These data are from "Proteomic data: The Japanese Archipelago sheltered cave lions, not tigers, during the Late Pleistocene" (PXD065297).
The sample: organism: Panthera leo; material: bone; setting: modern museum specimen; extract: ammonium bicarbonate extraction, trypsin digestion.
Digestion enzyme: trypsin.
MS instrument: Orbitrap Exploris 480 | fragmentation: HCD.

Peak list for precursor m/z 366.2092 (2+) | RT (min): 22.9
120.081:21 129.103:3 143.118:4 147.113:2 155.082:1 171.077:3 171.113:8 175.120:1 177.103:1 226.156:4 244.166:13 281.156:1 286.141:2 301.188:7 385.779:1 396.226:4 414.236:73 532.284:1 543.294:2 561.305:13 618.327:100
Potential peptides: {"LGPYGPK": "firm, 99%"}
Elemental formula: C35H54N8O9 | Theoretical neutral mass: 730.4014 Da | Mass error: +3.4 ppm | Share of listed intensity explained: 59% | Backbone bonds with an ion: 5 of 6 | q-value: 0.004 | Peptide ends: one end was not made by the enzyme
Annotated peaks: 618.33 y6 | 244.17 y2 | 561.31 y5 | 171.11 b2 | 301.19 y3 | 143.12 a2 | 226.16 y2-H2O | 129.10 y1-H2O | 147.11 y1 | 281.16 y5²⁺ | 155.08 int. GP